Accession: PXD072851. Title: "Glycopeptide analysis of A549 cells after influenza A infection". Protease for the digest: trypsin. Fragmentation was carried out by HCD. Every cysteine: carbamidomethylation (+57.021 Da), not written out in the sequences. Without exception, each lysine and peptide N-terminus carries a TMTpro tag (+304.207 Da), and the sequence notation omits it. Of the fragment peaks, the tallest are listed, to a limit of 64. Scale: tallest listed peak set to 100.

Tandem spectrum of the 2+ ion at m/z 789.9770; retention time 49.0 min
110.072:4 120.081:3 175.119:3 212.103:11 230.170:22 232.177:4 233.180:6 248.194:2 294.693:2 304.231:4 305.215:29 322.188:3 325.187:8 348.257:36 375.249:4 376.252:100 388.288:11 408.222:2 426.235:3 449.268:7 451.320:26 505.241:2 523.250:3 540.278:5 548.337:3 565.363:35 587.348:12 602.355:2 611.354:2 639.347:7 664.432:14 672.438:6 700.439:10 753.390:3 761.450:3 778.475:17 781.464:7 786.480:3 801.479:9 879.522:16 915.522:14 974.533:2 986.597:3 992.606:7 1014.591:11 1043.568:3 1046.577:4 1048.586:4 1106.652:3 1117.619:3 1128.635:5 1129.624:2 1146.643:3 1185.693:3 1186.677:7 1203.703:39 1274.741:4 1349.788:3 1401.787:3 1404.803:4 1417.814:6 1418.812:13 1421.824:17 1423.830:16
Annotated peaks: internal PN = 212.103 | tag ion = 305.215 | internal PNL = 325.187 | a1 = 348.257 | b1 = 376.252 | internal PNLT = 426.235 | y1 = 451.320 | internal PNLTN = 540.278 | y2-NH3 = 548.337 | y2 = 565.363 | b3 = 587.348 | y8²⁺ = 602.355 | internal PNLTNV = 639.347 | y3 = 664.432 | y4-NH3 = 761.450 | y4 = 778.475 | precursor-NH3²⁺ = 781.464 | b5 = 801.479 | y5 = 879.522 | b6 = 915.522 | a7 = 986.597 | y6 = 992.606 | b7 = 1014.591 | y7 = 1106.652 | b8 = 1128.635 | y8-H2O = 1185.693 | y8-NH3 = 1186.677 | y8 = 1203.703
Best match: APNLTNVNK - very high
Chemical formula: C57[13C]14H121N15[15N]4O20; Precursor error: +0.5 ppm; Explained intensity: 69%; Bond coverage: 8 of 8; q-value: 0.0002; Protein match: DNA ligase 4 (LIG4, P49917); Precursor neutral mass: 1577.939 Da; Residues whose order the peaks leave open: none